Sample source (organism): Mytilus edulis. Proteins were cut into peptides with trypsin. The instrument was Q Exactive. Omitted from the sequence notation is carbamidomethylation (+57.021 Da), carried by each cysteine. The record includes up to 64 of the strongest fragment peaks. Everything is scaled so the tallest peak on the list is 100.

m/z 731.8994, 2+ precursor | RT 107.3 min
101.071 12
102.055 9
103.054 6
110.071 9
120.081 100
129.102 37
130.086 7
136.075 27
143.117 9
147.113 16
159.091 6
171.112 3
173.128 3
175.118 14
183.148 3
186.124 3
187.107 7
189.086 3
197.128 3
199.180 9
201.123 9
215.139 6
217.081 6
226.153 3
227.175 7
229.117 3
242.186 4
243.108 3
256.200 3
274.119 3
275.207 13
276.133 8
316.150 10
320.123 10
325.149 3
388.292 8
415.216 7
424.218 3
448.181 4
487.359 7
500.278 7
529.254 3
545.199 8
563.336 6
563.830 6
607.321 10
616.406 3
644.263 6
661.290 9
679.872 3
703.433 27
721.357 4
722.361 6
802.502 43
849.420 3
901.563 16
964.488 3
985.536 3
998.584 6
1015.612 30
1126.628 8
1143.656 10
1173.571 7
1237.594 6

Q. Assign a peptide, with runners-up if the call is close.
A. DGFQNVVSEVLKK
How sure: 0.99
Also possible: n/a

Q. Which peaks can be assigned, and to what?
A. 147.113 = y1; 275.207 = y2; 388.292 = y3; 487.359 = y4; 616.406 = y5; 703.433 = y6; 802.502 = y7; 901.563 = y8; 1015.612 = y9; 320.123 = b3; 448.181 = b4; 661.290 = b6; 129.102 = y1-H2O; 130.086 = y1-NH3; 998.584 = y9-NH3; 563.336 = y10-H2O^2; 563.830 = y10-NH3^2; 545.199 = b5-NH3; 644.263 = b6-NH3; 187.107 = int(VS); 189.086 = int(SE-CO); 201.123 = int(EV-CO); 217.081 = int(SE); 229.117 = int(EV); 242.186 = int(LK); 243.108 = int(QN); 276.133 = int(FQ); 316.150 = int(VSE); 415.216 = int(VVSE); 101.071 = Q immonium; 102.055 = E immonium; 120.081 = F immonium

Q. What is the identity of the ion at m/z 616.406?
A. m/z 616.406 is identified as y5, representing the last 5 residues (EVLKK), charge 1+.

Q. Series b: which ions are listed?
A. b3, b4 and b6.

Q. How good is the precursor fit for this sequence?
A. The error is +1.0 ppm relative to the theoretical m/z of 731.8986.

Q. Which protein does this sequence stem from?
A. CD9 (MEDL_8463, A0A8S3QAL5), residues 45 to 57.